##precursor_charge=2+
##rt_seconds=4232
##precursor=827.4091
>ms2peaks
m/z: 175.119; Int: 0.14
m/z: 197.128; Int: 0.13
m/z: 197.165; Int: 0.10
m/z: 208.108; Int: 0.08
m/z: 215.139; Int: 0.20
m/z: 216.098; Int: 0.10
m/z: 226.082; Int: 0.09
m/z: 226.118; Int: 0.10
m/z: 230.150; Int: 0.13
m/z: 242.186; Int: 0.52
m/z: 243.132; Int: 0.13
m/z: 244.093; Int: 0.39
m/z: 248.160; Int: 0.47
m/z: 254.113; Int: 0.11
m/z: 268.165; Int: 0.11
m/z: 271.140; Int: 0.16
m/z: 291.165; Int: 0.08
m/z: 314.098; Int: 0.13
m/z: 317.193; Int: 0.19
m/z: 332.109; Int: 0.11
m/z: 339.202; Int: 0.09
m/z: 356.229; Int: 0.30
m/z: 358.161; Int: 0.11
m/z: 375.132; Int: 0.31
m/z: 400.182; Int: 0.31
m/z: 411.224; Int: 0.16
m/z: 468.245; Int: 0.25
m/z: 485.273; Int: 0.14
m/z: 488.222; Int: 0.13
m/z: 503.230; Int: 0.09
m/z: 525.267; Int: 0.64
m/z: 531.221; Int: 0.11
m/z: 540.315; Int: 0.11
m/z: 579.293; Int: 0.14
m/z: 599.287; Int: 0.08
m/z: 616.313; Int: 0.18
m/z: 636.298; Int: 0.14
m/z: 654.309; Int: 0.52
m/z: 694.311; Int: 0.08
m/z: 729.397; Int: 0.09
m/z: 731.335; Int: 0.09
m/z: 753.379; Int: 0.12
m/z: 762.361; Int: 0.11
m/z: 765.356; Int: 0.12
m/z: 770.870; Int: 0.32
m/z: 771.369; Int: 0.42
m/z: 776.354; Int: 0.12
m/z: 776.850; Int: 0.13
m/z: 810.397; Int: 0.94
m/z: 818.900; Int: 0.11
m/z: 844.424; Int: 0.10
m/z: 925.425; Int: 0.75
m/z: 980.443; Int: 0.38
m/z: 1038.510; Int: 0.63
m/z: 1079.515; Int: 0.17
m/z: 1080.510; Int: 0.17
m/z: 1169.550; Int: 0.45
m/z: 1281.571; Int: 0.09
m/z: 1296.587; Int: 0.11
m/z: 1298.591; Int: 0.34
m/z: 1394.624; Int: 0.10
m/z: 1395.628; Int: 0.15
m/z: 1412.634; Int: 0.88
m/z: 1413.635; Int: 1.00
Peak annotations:
y13 iso1: 1413.635
y8: 810.397
y13: 1412.634
y9: 925.425
y5: 525.267
y10: 1038.510
b2: 242.186
y6: 654.309
y2: 248.160
y11: 1169.550
y14^2+ iso1: 771.369
int. NE: 244.093
y12: 1298.591
y14^2+: 770.870
int. NEM: 375.132
b3: 356.229
y4: 468.245
b5: 616.313
y3: 411.224
y13-H2O iso1: 1395.628
b4: 485.273
y6-H2O: 636.298
y2-H2O: 230.150
y7: 753.379
y14-NH3^2+: 762.361
parent-NH3^2+: 818.900
int. NE-CO: 216.098
b7: 844.424
y13-H2O: 1394.624
int. NE-H2O: 226.082
int. KNEM: 503.230
b3-NH3: 339.202
y12-NH3: 1281.571
b6: 729.397
b5-NH3: 599.287
Hits:
* IKNEMLDGVEGGYTK	99%
Explained intensity: 74%; Neutral mass: 1652.804 Da

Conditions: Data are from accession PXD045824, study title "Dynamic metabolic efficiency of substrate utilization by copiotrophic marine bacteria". Species listed for the study: Alteromonas macleodii and Ruegeria pomeroyi DSS-3. Experimental condition: strain: DSS-3; material: cells; medium: acetate. Digested with trypsin. These spectra were measured on Orbitrap Fusion.